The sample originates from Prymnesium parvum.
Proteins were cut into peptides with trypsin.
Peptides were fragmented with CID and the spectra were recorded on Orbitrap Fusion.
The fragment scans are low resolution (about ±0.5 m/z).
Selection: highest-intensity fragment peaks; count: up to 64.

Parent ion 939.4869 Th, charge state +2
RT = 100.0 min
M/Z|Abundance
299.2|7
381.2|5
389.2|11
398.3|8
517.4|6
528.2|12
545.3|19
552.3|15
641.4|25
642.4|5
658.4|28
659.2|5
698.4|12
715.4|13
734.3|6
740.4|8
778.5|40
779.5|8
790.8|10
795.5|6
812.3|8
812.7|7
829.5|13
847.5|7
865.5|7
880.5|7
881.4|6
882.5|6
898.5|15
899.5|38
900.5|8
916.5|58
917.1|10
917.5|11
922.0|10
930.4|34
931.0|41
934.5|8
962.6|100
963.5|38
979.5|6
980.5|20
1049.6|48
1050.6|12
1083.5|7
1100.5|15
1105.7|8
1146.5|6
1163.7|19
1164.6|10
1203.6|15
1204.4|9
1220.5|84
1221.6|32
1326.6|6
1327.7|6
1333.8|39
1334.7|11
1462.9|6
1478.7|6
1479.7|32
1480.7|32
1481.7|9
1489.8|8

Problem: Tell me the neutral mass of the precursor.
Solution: From (m/z − 1.00728) × 2 we get 1876.959 Da.

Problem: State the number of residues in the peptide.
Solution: Number of residues: 17.

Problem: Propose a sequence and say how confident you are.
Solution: ALNVFLGNSPSPEYTLR, 0.99

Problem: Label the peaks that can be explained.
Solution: 299.2 b3, 381.2 b4-NH3, 389.2 y3, 398.3 b4, 517.4 a5, 528.2 b5-NH3, 545.3 b5, 552.3 y4, 641.4 b6-NH3, 642.4 b6-NH3 iso1, 658.4 b6, 698.4 b7-NH3, 715.4 b7, 778.5 y6, 779.5 y6 iso1, 812.3 b8-NH3, 829.5 b8, 865.5 y7, 898.5 b9-H2O, 899.5 b9-NH3, 900.5 b9-NH3 iso1, 916.5 b9, 930.4 p-H2O++, 962.6 y8, 963.5 y8 iso1, 1049.6 y9, 1050.6 y9 iso1, 1083.5 b11-NH3, 1100.5 b11, 1146.5 y10-NH3, 1163.7 y10, 1164.6 y10 iso1, 1203.6 y11-NH3, 1204.4 y11-NH3 iso1, 1220.5 y11, 1221.6 y11 iso1, 1326.6 b13, 1327.7 b13 iso1, 1333.8 y12, 1334.7 y12 iso1, 1489.8 b14

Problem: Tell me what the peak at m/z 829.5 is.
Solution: mz=829.5; ion=b8; description=the first 8 residues (ALNVFLGN), charge 1+